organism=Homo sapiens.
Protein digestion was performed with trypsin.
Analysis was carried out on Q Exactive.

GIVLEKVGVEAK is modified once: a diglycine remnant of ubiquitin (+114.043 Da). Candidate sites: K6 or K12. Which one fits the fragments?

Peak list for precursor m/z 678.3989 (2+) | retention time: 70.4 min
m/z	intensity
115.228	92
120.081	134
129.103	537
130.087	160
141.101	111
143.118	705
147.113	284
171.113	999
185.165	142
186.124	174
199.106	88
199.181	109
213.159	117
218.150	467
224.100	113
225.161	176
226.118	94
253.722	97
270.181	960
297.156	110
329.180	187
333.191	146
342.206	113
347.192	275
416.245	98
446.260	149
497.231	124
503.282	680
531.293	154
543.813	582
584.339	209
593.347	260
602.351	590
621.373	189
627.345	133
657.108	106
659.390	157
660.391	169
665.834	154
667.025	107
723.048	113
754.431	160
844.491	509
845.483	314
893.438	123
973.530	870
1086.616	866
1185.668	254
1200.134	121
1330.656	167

The signal assigned to y2 at 218.150, y5 at 503.282 and y6 at 602.351 is compatible with K6 and not with K12. The modification sits at K6, so the peptide is GIVLEK[GG]VGVEAK.

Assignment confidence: firm
Peak assignments: 147.113 y1 | 218.150 y2 | 347.192 y3 | 446.260 y4 | 503.282 y5 | 602.351 y6 | 844.491 y7 | 973.530 y8 | 1086.616 y9 | 543.813 y9++ | 1185.668 y10 | 593.347 y10++ | 171.113 b2 | 270.181 b3 | 129.103 y1-H2O | 130.087 y1-NH3 | 329.180 y3-H2O | 584.339 y6-H2O | 143.118 a2 | 185.165 internal IV-CO | 213.159 internal IV